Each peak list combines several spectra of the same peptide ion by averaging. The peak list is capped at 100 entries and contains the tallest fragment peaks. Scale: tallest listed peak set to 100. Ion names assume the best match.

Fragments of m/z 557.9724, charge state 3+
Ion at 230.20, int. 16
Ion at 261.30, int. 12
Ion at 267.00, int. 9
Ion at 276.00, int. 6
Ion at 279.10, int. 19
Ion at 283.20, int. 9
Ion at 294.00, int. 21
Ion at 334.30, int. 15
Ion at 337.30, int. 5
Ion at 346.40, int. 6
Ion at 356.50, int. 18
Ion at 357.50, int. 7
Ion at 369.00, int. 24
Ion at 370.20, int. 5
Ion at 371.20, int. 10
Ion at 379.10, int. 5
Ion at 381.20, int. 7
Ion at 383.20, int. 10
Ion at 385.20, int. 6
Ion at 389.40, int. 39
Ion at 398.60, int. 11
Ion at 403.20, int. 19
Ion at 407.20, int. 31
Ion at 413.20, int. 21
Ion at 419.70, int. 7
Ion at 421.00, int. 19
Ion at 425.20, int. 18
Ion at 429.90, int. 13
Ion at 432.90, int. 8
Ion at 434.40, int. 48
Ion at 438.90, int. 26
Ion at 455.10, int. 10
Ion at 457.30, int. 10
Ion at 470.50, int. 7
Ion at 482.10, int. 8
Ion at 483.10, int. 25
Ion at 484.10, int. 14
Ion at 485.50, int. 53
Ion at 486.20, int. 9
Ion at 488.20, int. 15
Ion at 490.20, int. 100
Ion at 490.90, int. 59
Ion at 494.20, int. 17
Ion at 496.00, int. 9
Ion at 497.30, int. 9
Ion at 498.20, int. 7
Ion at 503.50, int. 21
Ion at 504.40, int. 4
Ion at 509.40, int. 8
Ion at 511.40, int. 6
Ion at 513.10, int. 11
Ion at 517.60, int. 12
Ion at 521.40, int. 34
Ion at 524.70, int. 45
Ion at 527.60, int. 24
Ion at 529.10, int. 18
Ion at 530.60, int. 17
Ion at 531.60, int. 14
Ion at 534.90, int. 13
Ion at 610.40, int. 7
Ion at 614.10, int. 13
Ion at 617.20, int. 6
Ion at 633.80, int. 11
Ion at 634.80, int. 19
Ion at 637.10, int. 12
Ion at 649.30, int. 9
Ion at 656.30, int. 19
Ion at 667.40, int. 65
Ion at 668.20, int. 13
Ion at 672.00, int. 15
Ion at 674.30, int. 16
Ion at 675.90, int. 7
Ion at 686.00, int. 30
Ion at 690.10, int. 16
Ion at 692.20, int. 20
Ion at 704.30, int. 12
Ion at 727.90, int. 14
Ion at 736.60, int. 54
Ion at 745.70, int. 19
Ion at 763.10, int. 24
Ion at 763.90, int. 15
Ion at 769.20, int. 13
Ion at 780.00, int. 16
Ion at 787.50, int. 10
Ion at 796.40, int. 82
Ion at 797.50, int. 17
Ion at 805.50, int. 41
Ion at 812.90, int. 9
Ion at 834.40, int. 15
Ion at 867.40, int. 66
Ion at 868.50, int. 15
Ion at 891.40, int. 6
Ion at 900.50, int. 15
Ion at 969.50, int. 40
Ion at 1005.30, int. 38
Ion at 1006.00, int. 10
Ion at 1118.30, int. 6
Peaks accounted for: 294.00 = y2 +M(+15.99)K | 407.20 = y3 +L | 667.40 = y5 +LF | 796.40 = y6 +E | 867.40 = y7 +A | 434.40 = y7^2 | 490.90 = y8^2 +L | 686.00 = y12^2 | 736.60 = y13^2 +T | 780.00 = y14^2 +S | 488.20 = b5 | 692.20 = b7 +GF | 805.50 = b8 +L | 403.20 = b8^2 | 438.90 = b9^2 +A | 1005.30 = b10 +E | 503.50 = b10^2 | 690.10 = b13^2 +LFL | 649.30 = y5-H2O | 371.20 = b4-H2O | 797.50 = y6 isotope | 868.50 = y7 isotope
Putative peptide: ISTSVGFLAELFLM(+15.99)K [very strong, 99%]
Formula: C78H126N16O22S
Protein: Uncharacterized rhomboid protein C19B12.06c (SPAC19B12.06c, Q9P375)
Protein positions: 9-23
Organism: Schizosaccharomyces pombe

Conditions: Source species: Schizosaccharomyces pombe. Method used for fragmentation: CID. Fragment tolerance: 0.5 m/z.